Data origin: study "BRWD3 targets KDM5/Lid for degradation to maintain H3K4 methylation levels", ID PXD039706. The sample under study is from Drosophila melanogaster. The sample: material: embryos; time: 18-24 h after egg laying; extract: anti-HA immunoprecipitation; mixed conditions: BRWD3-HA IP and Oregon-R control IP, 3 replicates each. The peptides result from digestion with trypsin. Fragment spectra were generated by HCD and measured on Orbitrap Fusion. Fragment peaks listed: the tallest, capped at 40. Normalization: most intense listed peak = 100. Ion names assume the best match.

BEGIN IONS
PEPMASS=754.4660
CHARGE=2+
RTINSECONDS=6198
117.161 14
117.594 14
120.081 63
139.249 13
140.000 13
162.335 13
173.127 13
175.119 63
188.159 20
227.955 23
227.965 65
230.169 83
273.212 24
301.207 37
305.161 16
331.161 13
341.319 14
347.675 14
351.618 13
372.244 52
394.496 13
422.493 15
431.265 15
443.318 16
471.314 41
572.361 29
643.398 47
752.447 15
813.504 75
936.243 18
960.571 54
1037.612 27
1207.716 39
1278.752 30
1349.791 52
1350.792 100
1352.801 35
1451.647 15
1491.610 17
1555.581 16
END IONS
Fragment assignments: 230.169 cleaved tag, 813.504 b7, 120.081 Imm-F, 175.119 y1, 960.571 b8, 372.244 b2, 643.398 b5, 471.314 b3, 1207.716 y11, 301.207 b1, 572.361 b4, 1037.612 y9, 273.212 a1, 443.318 a3, 305.161 y2-NH3, 752.447 y6, 431.265 internal-IGFI
Top hit: (tmt)-AAVTAIGFILFR
Confidence: 99%
Other candidates: nothing close
Modified residues: a TMT 6/10/11-plex tag on the N-terminus
Molecular formula: C70[13C]4H119N16[15N]O16
Matched intensity: 56%
Cleavages seen: 9 of 11
Protein match: 26S proteasome non-ATPase regulatory subunit 1 (Rpn2, Q9V3P6)
Location: 632-643
Order taken from the database: I9-F11